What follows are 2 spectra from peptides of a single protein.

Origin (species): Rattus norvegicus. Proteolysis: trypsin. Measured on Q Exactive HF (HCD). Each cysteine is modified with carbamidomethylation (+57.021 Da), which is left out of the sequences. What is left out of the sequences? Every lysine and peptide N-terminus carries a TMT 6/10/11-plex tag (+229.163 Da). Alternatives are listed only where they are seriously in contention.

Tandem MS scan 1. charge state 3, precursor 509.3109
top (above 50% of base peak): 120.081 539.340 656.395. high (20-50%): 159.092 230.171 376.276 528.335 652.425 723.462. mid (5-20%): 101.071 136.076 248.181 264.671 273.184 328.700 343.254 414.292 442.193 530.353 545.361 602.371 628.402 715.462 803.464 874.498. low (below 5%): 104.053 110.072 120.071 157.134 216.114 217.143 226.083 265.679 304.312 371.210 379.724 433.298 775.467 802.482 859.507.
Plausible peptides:
1. LANQFALYK: very high, 99%
Fragment matches: y1 (376.276); y2 (539.340); y3 (652.425); y4 (723.462); b1 (343.254); b2 (414.292); b3 (528.335); b4 (656.395); b5 (803.464); b6 (874.498); a4 (628.402); a5 (775.467); imm. Q (101.071); imm. F (120.081); imm. Y (136.076); tag ion (230.171)

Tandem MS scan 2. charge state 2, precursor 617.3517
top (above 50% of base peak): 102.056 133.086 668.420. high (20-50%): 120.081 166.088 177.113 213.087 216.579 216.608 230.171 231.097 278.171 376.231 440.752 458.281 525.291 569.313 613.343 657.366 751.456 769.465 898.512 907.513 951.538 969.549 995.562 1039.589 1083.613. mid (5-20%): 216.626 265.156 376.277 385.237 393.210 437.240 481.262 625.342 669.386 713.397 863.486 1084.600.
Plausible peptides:
1. DLPITEAVF: very high, 99%
Fragment matches: y1 (166.088); y2 (265.156); b2 (458.281); b4 (668.420); b5 (769.465); b6 (898.512); b7 (969.549); b5-H2O (751.456); b7-H2O (951.538); imm. E (102.056); imm. F (120.081); tag ion (230.171)

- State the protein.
  Leucine-rich PPR motif-containing protein, mitochondrial (Lrpprc, Q5SGE0).

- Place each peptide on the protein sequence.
  DLPITEAVF (226-234), LANQFALYK (1242-1250).

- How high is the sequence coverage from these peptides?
  Of the 1392 residues in the protein, the peptides cover 18, or 1%.